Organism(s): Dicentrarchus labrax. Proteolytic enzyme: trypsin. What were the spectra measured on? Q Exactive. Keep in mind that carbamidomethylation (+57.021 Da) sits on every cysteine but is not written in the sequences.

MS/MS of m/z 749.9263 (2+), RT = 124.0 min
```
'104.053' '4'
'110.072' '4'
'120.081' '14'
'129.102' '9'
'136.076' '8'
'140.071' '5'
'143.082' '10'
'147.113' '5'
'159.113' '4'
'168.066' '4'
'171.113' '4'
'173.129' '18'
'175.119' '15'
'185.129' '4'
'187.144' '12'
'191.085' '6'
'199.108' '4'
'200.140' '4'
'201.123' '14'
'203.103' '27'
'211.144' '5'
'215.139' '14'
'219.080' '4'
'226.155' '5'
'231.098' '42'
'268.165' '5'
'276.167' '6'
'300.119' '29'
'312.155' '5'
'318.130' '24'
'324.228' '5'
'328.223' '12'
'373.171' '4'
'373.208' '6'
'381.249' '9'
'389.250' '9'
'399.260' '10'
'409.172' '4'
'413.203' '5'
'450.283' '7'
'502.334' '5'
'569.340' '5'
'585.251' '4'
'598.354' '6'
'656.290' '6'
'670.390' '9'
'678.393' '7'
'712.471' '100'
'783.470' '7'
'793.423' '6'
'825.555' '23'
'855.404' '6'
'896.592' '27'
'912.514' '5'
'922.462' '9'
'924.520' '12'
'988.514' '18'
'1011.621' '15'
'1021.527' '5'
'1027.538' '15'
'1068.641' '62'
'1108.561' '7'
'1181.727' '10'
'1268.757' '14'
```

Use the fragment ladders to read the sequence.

Precursor at m/z 749.9263 and 2+, hence neutral mass 1497.838 Da.

We read the y series from the C-terminus, starting from water plus a proton (19.018):
y1 175.119: +156.101 = R
y2 276.167: +101.048 = T
y3 389.250: +113.083 = L/I
y4 502.334: +113.084 = L/I
y6 712.471: +210.137 = a gap, perhaps L/I + P
y7 825.555: +113.084 = L/I
y8 896.592: +71.037 = A
y9 1011.621: +115.029 = D
y10 1068.641: +57.020 = G
y11 1181.727: +113.086 = L/I
y12 1268.757: +87.030 = S
The last y ion falls 230.09 short of MH+, which corresponds to a gap, perhaps E + T

b series (read from the N-terminus; start 1.007, a proton):
b2 231.098: +230.091 = a gap, perhaps E + T, or M + V
b3 318.130: +87.032 = S

Result: [230.091 Da]SLGDAL[210.137 Da]LLTR, incomplete where a mass is shown. L = Leu or Ile.

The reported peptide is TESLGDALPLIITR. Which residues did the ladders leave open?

Gap 230.091 -> TE (230.090)
Gap 210.137 -> PL (210.137)
Its calculated mass is 1497.840 Da, and the precursor gives 1497.838.

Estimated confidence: 0.99
Explained peaks: y1 (175.119); y2 (276.167); y3 (389.250); y4 (502.334); y6 (712.471); y7 (825.555); y8 (896.592); y9 (1011.621); y10 (1068.641); y11 (1181.727); y12 (1268.757); b2 (231.098); b3 (318.130); b3-18 (300.119); b4-18 (413.203); b6-18 (585.251); b7-18 (656.290); a2 (203.103); internal-LG (171.113); internal-SL-28 (173.129); internal-AL (185.129); internal-IT-28 (187.144); internal-SL (201.123); internal-LP (211.144); internal-IT (215.139); internal-LPL (324.228); internal-IIT (328.223); internal-SLGD (373.171)